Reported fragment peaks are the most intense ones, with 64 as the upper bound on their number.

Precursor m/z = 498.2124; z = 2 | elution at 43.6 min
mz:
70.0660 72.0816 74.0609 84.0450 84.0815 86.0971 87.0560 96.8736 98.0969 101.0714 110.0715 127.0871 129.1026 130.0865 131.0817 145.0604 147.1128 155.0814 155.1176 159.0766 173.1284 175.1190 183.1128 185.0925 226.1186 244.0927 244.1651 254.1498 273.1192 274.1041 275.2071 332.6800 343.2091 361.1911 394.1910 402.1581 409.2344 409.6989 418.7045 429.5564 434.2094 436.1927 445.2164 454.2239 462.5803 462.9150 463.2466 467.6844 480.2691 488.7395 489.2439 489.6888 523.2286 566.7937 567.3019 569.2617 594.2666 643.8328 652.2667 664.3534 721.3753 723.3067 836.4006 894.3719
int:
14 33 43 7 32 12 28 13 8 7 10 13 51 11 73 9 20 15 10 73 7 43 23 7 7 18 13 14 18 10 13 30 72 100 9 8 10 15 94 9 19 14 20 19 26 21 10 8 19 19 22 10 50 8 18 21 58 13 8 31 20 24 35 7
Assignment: TGNEASTC(cam)R
Estimated probability: 99%
Modified residues: carbamidomethylation on C8
Precursor mass error: -3.6 ppm
Explained intensity: 30%
Bond coverage: 7 of 8
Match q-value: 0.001
Neutral mass: 994.410 Da
Assignments:
m/z 74.0609: a1
m/z 84.0450: immonium E-H2O
m/z 87.0560: immonium N
m/z 131.0817: a2
m/z 159.0766: b2
m/z 175.1190: y1
m/z 273.1192: b3
m/z 402.1581: b4
m/z 436.1927: y3
m/z 523.2286: y4
m/z 594.2666: y5
m/z 723.3067: y6
m/z 894.3719: y8

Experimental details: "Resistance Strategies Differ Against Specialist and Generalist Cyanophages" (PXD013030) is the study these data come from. The digestion used trypsin. MS instrument: Q Exactive | fragmentation: HCD.